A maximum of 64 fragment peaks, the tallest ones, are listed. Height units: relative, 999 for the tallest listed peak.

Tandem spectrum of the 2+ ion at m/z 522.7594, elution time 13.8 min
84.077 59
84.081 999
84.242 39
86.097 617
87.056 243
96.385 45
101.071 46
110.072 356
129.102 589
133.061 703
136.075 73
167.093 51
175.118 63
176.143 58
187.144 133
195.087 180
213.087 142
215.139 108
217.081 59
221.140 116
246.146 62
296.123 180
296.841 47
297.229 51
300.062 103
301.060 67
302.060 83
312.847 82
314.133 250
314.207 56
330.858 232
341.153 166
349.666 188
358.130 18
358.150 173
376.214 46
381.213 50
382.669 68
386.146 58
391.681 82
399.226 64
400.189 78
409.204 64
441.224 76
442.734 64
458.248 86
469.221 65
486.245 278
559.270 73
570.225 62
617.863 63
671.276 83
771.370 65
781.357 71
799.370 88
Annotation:
y1	133.061
y2	246.146
y5	559.270
b4	486.245
b6 2+	349.666
b7	799.370
b7 2+	400.189
b4-NH3	469.221
b6-NH3 2+	341.153
b7-H2O	781.357
b7-NH3 2+	391.681
a4	458.248
int(PDT-H2O)	296.123
int(PDT)	314.133
int(YGH)	358.150
immonium K-NH3	84.081
immonium L/I	86.097
immonium N	87.056
immonium H	110.072
immonium Y	136.075
Candidates: {"KYGHPDTLN": "95%"}
PTMs: none | Elemental formula: C46H69N13O15 | Theoretical neutral mass: 1043.5036 Da | Precursor mass error: +0.6 ppm | Explained intensity: 60% | Cleavages seen: 4 of 8 | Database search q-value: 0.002 | Cleavage: one end was not made by the enzyme

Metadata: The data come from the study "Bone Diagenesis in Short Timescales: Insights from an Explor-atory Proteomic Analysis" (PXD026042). The analysed material came from Rattus rattus. Experimental condition: material: limb bone; extract: acid-insoluble guanidine hydrochloride extract. Proteins were proteolysed with trypsin. For these measurements the instrument was Q Exactive HF.